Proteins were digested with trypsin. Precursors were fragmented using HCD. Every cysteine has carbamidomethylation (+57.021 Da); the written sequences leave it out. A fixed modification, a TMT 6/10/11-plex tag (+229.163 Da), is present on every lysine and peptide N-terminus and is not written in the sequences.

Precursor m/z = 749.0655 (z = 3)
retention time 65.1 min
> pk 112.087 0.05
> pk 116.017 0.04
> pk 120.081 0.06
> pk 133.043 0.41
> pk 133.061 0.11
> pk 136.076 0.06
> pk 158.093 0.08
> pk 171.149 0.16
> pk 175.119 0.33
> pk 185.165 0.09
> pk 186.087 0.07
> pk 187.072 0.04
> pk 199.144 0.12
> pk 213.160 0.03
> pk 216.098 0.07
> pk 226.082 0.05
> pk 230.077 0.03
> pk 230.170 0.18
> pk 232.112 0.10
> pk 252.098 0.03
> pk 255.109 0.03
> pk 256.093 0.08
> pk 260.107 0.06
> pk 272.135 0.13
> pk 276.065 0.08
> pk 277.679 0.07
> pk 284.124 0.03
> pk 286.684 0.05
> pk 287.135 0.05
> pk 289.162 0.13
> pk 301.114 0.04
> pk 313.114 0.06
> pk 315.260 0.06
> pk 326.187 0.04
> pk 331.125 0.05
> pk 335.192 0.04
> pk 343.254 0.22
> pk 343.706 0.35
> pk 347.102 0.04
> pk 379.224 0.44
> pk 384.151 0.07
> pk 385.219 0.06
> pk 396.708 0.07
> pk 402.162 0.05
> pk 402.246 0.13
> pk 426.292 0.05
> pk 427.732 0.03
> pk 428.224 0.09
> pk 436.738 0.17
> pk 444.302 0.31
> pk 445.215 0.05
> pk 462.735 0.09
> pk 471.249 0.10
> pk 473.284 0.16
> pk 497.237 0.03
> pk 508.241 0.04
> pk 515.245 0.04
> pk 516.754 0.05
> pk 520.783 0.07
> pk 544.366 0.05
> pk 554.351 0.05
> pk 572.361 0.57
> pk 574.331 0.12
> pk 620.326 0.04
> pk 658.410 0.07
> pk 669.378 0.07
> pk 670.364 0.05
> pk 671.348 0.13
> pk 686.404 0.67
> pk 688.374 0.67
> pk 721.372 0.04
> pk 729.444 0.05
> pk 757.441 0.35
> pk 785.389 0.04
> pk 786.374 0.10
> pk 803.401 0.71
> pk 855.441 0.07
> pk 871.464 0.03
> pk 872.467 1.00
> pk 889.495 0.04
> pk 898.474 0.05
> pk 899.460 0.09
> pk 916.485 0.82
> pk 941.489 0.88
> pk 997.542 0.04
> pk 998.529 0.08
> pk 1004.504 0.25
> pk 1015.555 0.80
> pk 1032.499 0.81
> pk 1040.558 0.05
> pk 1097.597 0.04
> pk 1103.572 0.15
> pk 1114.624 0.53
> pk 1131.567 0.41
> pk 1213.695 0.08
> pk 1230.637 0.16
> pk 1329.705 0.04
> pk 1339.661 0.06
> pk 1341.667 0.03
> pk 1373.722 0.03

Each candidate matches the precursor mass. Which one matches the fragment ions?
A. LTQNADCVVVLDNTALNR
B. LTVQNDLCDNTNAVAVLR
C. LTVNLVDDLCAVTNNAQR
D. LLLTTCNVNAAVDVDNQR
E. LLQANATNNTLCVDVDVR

Candidate A: LTQNADCVVVLDNTALNR.

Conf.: 99%
Explained peaks: 175.12 y1, 289.16 y2, 402.25 y3, 473.28 y4, 574.33 y5, 688.37 y6, 803.40 y7, 916.49 y8, 1015.56 y9, 1114.62 y10, 1213.70 y11, 1373.72 y12, 343.25 b1, 444.30 b2, 572.36 b3, 686.40 b4, 757.44 b5, 872.47 b6, 1032.50 b7, 1131.57 b8, 1230.64 b9, 1329.71 b10, 158.09 y1-NH3, 272.14 y2-NH3, 385.22 y3-NH3, 670.36 y6-H2O, 671.35 y6-NH3, 785.39 y7-H2O, 786.37 y7-NH3, 898.47 y8-H2O, 899.46 y8-NH3, 997.54 y9-H2O, 998.53 y9-NH3, 1097.60 y10-NH3, 426.29 b2-H2O, 554.35 b3-H2O, 669.38 b4-NH3, 855.44 b6-NH3, 315.26 a1, 544.37 a3, 658.41 a4, 729.44 a5, 1004.50 a7, 1103.57 a8, 171.15 int VV-CO, 185.17 int VL-CO, 186.09 int NA, 187.07 int AD, 199.14 int VV, 213.16 int VL, 216.10 int NT, 230.08 int DN, 232.11 int CV-CO, 260.11 int CV, 276.07 int DC, 287.14 int NTA, 301.11 int NAD, 313.11 int DNT-H2O, 331.13 int DNT, 347.10 int ADC, 402.16 int DNTA, 112.09 imm. R-NH3, 133.04 imm. C(cam), 230.17 intact tag